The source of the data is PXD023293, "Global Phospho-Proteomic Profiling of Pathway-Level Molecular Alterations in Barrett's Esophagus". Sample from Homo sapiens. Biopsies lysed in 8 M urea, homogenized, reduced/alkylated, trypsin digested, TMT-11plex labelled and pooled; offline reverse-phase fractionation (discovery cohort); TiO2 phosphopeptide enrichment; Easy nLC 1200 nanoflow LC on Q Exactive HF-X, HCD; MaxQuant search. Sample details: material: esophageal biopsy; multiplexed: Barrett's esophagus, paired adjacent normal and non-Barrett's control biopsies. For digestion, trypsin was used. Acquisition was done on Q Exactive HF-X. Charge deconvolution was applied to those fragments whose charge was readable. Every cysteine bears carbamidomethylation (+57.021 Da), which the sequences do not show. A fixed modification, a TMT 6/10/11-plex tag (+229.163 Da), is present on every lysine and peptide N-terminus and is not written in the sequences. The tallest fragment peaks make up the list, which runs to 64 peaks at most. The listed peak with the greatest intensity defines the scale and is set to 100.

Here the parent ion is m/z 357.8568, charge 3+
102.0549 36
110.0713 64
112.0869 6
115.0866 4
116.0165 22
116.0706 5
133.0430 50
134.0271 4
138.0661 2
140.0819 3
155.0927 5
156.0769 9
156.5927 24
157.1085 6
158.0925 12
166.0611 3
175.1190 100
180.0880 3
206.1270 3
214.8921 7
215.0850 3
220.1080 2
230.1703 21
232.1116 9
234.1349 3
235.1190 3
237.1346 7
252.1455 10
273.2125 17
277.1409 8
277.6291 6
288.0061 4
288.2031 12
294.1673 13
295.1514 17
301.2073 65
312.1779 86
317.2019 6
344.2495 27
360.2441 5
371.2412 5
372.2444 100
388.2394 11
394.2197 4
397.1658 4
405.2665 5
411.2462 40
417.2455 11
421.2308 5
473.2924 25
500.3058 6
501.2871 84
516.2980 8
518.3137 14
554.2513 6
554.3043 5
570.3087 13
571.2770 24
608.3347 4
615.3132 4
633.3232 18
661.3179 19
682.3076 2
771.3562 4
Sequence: AAECVHR
Certainty: almost certain, 99%
Theoretical neutral mass: 1070.5494 Da
Mass error: -0.8 ppm
Taxon: Homo sapiens
Residues whose order the peaks leave open: none
Annotated peaks: 372.2444: b2; 175.1190: y1; 312.1779: y2; 501.2871: b3; 301.2073: b1; 110.0713: H immonium; 133.0430: C(cam) immonium; 411.2462: y3; 102.0549: E immonium; 344.2495: a2; 473.2924: a3; 156.5927: y2++; 571.2770: y4; 230.1703: intact tag; 661.3179: b4; 633.3232: a4; 295.1514: y2-NH3; 273.2125: a1; 294.1673: y2-H2O; 158.0925: y1-NH3; 237.1346: int. VH; 554.2513: y4-NH3; 277.6291: y4-NH3++; 157.1085: y1-H2O; 112.0869: R-NH3 immonium; 771.3562: y6; 397.1658: int. CVH; 394.2197: y3-NH3; 206.1270: y3++; 682.3076: y5-H2O